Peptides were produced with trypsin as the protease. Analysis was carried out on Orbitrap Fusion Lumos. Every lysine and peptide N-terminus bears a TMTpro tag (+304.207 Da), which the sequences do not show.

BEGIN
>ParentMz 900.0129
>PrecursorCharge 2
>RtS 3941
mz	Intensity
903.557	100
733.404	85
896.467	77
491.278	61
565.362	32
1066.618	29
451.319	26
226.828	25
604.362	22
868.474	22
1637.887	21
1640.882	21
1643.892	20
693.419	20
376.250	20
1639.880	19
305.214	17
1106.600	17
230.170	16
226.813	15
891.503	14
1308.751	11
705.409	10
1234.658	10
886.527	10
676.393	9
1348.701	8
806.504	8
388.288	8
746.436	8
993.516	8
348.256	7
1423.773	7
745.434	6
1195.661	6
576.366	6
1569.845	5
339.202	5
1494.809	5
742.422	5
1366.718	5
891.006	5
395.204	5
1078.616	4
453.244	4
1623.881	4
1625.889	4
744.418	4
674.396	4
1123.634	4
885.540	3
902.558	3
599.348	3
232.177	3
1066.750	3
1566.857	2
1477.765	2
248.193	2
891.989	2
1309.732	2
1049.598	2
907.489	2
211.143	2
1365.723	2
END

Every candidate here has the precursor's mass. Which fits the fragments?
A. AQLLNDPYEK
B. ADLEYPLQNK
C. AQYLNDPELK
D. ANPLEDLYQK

Answer: B
Matched b and y ions: 4 for A, 18 for B, 5 for C and 5 for D.

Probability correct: 0.99
Peak identities: y5 903.557, b4 733.404, b5 896.467, b2 491.278, y2 565.362, y6 1066.618, y1 451.319, b3 604.362, a5 868.474, y3 693.419, b1 376.250, whole tag 305.214, b7 1106.600, prec-NH3²⁺ 891.503, y8 1308.751, a4 705.409, b8 1234.658, y5-NH3 886.527, y3-NH3 676.393, b9 1348.701, y4 806.504, b6 993.516, a1 348.256, y9 1423.773, y7 1195.661, a3 576.366, PLQ internal 339.202, prec-H2O²⁺ 891.006, PLQN internal 453.244, y6-NH3 1049.598, PL internal 211.143